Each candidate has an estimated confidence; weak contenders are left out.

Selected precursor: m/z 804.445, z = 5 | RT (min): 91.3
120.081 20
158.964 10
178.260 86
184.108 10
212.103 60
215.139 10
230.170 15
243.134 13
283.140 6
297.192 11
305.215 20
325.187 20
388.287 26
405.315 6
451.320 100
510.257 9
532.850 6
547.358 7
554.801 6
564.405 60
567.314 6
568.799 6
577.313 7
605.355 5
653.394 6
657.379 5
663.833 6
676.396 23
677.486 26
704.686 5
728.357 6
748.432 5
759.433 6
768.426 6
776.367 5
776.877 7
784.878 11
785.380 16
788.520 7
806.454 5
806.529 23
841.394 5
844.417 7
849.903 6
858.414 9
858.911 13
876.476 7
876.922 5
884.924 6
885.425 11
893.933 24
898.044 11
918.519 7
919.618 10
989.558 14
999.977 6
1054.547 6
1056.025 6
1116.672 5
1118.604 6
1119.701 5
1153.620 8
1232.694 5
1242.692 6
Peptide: YGK(+304.21)DATNVGDEGGFAPNILENK(+304.21)EALELLK(+304.21) (0.99)
Formula: C161[13C]21H292N38[15N]6O56; Matched intensity: 66%; Cleavages seen: 15 of 28; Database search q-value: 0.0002
Peak labels: 451.320 y1; 564.405 y2; 677.486 y3; 806.529 y4; 919.618 y5; 1119.701 y7; 898.044 y10^2; 1116.672 y14^2; 653.394 b3; 768.426 b4; 1054.547 b7; 1153.620 b8; 577.313 b8^2; 784.878 b13^2; 858.414 b14^2; 893.933 b15^2; 1056.025 b18^2; 788.520 y4-H2O; 568.799 b8-NH3^2; 776.367 b13-NH3^2; 849.903 b14-NH3^2; 884.924 b15-H2O^2; 885.425 b15-NH3^2; 184.108 int(PN-CO); 212.103 int(PN); 215.139 int(LE-CO); 243.134 int(LE); 283.140 int(APN); 325.187 int(PNI); 567.314 int(PNILE); 605.355 int(GK(+304.21)D); 676.396 int(ENK(+304.21)); 120.081 F immonium; 305.215 whole tag; 785.380 b13^2 isotope; 858.911 b14^2 isotope

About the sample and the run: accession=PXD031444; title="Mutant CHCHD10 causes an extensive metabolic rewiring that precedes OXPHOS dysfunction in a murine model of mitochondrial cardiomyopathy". Derived from Mus musculus. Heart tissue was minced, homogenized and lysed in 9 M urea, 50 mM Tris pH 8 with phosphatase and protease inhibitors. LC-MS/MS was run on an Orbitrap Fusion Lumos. Recorded for this sample: material: heart. Digestion was done with trypsin. Instrument: Orbitrap Fusion Lumos (fragmentation by HCD).